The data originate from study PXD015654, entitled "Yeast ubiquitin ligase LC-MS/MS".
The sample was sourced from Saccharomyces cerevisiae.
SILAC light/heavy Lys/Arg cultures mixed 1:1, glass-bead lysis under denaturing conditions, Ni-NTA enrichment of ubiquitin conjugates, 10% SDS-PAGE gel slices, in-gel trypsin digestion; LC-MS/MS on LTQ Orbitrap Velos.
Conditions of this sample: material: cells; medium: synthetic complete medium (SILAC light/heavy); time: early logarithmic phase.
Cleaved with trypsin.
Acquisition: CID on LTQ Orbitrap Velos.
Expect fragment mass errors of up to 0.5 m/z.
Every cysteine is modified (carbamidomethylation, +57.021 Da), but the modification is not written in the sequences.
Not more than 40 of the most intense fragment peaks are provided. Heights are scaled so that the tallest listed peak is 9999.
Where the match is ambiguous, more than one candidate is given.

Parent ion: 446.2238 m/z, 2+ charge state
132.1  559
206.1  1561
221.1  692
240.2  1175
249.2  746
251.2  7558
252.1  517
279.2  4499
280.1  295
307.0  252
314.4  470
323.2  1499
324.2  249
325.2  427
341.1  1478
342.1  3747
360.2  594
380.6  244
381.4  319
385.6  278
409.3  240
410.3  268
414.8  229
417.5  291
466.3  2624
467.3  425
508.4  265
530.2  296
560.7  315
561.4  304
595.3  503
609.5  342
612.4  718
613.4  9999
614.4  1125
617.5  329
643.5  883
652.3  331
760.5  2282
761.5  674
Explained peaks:
| m/z | ion |
|---|---|
| 240.2 | y2+ |
| 251.2 | a2+ |
| 279.2 | b2+ |
| 466.3 | y4+ |
| 467.3 | y4+ isotope |
| 595.3 | y5-H2O+ |
| 613.4 | y5+ |
| 614.4 | y5+ isotope |
| 652.3 | b5+ |
| 760.5 | y6+ |
| 761.5 | y6+ isotope |
Peptide call: MFFPESK[Label:13C(6)] (0.95)
Modified residues: a heavy SILAC label on K7 | Chemical formula: C36[13C]6H60N8O11S | Theoretical neutral mass: 890.4304 Da | Mass error: +3.0 ppm | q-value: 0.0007 | Protein: Glycerol-3-phosphate dehydrogenase [NAD(+)] 2, mitochondrial (GPD2, P41911) | Protein positions: 331-337 | Species: Saccharomyces cerevisiae | Precursor neutral mass: 890.433 Da | Stretches of unproven order: P4-E5, S6-K7